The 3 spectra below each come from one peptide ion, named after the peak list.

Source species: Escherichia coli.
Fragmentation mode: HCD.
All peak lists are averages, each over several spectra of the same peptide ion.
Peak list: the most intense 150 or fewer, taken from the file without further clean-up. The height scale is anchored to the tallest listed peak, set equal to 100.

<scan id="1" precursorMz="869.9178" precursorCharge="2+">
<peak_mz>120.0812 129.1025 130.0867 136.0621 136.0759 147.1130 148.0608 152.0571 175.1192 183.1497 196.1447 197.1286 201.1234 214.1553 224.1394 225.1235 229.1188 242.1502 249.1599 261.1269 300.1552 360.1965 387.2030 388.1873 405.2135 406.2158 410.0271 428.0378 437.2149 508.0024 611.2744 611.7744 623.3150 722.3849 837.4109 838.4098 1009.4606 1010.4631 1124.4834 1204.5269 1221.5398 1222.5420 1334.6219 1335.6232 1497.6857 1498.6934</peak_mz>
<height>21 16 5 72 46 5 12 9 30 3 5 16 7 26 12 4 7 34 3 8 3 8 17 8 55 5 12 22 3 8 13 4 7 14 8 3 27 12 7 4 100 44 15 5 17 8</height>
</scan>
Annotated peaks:
| m/z | ion |
|---|---|
| 175.1192 | y1 +R |
| 437.2149 | y3 +FD |
| 623.3150 | y5 +SV |
| 722.3849 | y6 +V |
| 837.4109 | y7 +D |
| 1009.4606 | y9 +GD |
| 1124.4834 | y10 +D |
| 1221.5398 | y11 +P |
| 611.2744 | y11^2 |
| 1334.6219 | y12 +L |
| 1497.6857 | y13 +Y |
| 242.1502 | b2 +QL |
| 405.2135 | b3 +Y |
| 224.1394 | b2-H2O |
| 225.1235 | b2-NH3 |
| 387.2030 | b3-H2O |
| 388.1873 | b3-NH3 |
| 214.1553 | a2 |
| 120.0812 | immonium F |
| 136.0759 | immonium Y |
| 406.2158 | b3 iso1 |
| 611.7744 | y11^2 iso1 |
| 838.4098 | y7 iso1 |
| 1010.4631 | y9 iso1 |
| 1222.5420 | y11 iso1 |
| 1335.6232 | y12 iso1 |
| 1498.6934 | y13 iso1 |
ID: QLYLPDGDDVSVFDR (99%)
Formula: C77H115N19O27 | Monoisotopic mass: 1737.8210 Da | Intensity explained: 71% | Protein match: UPF0149 protein YgfB (ygfB, P0A8C4)

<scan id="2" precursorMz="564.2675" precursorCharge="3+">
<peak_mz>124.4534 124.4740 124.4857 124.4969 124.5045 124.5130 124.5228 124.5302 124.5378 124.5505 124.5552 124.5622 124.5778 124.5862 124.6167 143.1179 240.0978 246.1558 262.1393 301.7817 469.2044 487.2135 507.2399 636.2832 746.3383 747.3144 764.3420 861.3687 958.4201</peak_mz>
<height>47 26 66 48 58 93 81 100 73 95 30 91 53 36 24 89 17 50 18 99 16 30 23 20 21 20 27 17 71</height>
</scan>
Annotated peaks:
| m/z | ion |
|---|---|
| 262.1393 | y2 +DK |
| 507.2399 | y5 +SSA |
| 636.2832 | y6 +E |
| 764.3420 | y7 +Q |
| 487.2135 | b4 |
| 747.3144 | y7-NH3 |
| 469.2044 | b4-H2O |
ID: QTEQLQAQQESSADK (90%)
Formula: C67H111N21O30 | Monoisotopic mass: 1689.7806 Da | Intensity explained: 11% | Protein match: Putative symporter YfeH (yfeH, P39836)

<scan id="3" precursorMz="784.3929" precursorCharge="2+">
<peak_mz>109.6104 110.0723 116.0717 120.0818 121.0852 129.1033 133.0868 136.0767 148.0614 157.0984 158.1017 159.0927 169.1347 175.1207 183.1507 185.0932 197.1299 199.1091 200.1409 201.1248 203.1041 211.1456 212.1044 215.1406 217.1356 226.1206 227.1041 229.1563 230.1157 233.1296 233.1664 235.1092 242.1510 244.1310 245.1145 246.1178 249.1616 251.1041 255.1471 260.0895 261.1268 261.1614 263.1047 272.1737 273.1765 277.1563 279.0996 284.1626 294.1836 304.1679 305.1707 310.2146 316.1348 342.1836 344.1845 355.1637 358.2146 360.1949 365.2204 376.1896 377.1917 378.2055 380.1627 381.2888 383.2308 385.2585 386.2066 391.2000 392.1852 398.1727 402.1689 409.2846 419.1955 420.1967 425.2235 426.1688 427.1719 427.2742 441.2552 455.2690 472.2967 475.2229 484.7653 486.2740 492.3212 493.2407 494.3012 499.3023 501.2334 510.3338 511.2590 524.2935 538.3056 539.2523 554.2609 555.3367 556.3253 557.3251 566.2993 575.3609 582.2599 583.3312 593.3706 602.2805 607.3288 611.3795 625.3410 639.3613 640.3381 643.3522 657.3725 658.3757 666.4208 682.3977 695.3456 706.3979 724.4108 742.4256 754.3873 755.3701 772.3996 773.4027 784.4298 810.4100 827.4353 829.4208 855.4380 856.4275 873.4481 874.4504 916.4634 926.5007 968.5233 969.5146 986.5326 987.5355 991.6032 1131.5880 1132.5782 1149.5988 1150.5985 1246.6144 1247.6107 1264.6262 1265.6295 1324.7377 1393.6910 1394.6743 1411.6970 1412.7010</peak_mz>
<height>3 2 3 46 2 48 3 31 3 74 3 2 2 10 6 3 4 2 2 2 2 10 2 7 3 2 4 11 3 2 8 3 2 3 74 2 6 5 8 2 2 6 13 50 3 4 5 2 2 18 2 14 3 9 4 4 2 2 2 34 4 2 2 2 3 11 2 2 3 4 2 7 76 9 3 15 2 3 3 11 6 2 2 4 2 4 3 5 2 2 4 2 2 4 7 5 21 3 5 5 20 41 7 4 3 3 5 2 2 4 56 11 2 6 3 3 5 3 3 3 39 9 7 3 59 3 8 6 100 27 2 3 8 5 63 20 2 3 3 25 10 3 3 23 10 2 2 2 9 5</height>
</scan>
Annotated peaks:
| m/z | ion |
|---|---|
| 175.1207 | y1 +R |
| 272.1737 | y2 +P |
| 499.3023 | y4 +LN |
| 772.3996 | y7 +SGE |
| 873.4481 | y8 +T |
| 986.5326 | y9 +L |
| 582.2599 | b5 |
| 695.3456 | b6 +L |
| 255.1471 | y2-NH3 |
| 754.3873 | y7-H2O |
| 755.3701 | y7-NH3 |
| 855.4380 | y8-H2O |
| 856.4275 | y8-NH3 |
| 968.5233 | y9-H2O |
| 969.5146 | y9-NH3 |
| 484.7653 | y9-H2O^2 |
| 554.2609 | a5 |
| 358.2146 | LML internal |
| 273.1765 | y2 iso1 |
| 773.4027 | y7 iso1 |
| 874.4504 | y8 iso1 |
| 987.5355 | y9 iso1 |
ID: Q(pyro)PELMLTSGELNPR (85%)
Formula: C67H110N18O23S | Monoisotopic mass: 1566.7712 Da | Intensity explained: 27%